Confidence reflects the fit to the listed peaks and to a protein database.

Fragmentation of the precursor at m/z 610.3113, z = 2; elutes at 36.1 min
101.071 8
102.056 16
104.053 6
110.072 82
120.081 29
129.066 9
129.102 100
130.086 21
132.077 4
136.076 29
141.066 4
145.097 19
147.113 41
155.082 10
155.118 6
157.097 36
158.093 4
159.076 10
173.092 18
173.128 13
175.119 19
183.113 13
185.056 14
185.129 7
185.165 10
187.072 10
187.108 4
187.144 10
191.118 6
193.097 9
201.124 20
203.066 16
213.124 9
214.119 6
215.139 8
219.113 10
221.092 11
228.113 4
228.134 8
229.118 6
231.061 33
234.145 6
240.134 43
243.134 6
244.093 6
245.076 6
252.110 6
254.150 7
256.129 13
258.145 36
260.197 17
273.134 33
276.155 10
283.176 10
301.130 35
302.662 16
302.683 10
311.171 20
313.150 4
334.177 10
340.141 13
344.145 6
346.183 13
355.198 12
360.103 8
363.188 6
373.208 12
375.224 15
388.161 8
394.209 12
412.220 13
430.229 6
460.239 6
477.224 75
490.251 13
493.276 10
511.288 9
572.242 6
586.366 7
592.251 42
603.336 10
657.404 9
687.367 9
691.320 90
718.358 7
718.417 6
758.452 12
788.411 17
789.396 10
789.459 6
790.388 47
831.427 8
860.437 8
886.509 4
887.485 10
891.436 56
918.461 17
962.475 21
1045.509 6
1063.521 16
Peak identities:
mz,ion
129.102,a2
691.320,y6
477.224,y4
891.436,y8
790.388,y7
240.134,b3-18
592.251,y5
157.097,b2
258.145,b3
962.475,y9
311.171,b4-18
175.119,y1
1063.521,y10
346.183,y3
412.220,b5-18
373.208,VTAT internal
511.288,b6-18
104.053,imm. M
430.229,b5
158.093,y1-17
Best match: GVTATVVDMGNR
Conf.: 99%
Mods: none | Intensity explained: 40% | Residues whose order the peaks leave open: G1-V2, G10-N11

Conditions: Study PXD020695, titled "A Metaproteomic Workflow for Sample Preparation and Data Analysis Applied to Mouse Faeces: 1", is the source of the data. The sample: organism: mouse gut metagenome; material: faeces. The peptides come from proteins digested with trypsin. For these measurements the instrument was Q Exactive HF and fragmentation was done by HCD.